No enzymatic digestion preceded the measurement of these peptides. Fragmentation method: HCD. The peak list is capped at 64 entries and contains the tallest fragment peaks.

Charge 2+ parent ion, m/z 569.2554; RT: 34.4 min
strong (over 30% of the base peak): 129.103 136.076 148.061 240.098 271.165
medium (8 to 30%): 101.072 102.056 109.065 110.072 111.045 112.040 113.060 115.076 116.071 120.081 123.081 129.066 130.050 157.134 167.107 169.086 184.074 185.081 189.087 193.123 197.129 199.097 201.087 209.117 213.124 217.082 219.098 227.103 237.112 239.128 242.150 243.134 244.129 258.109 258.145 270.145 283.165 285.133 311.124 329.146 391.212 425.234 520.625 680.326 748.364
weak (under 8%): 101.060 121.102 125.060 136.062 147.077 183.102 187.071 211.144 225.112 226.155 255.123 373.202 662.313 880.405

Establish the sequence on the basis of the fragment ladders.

At charge 2+, a precursor m/z of 569.2554 gives a neutral mass of 1136.496 Da.

y ions in order from the C-terminus, measured from water plus a proton (19.018):
y1 148.061: +129.043 = E
y2 219.098: +71.037 = A
y 680.326: +461.228 = an unresolved gap
y 880.405: +200.079 = perhaps A + E, or C + P (order unknown)
Beyond the last y ion, up to the whole peptide (MH+): 257.10 = perhaps A + W, or E + Q (order unknown)

Starting from a proton (1.007), the b series reads from the N-terminus:
b1 130.050: +129.043 = possibly E
b2 258.109: +128.059 = Q
b3 329.146: +71.037 = A

Across the two ladders, b 329.146 to the complement of y 680.326: 129.04 = E

These singly charged ions give only part of the sequence: <gap 129.043>QAE<gap 461.228>AE.

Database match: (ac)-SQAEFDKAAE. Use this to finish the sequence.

(ac)-S accounts for the 129.043 gap (calc. 129.043).
FDKA accounts for the 461.228 gap (calc. 461.227).
Whole peptide: calculated 1136.499 Da, measured 1136.496.

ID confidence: 90%
Peaks accounted for: 101.072 is immonium Q; 102.056 is a1+; 120.081 is immonium F; 130.050 is b1+; 148.061 is y1+; 201.087 is y2-H2O+; 219.098 is y2+; 240.098 is b2-H2O+; 258.109 is b2+; 329.146 is b3+; 662.313 is y6-H2O+; 680.326 is y6+; 880.405 is y8+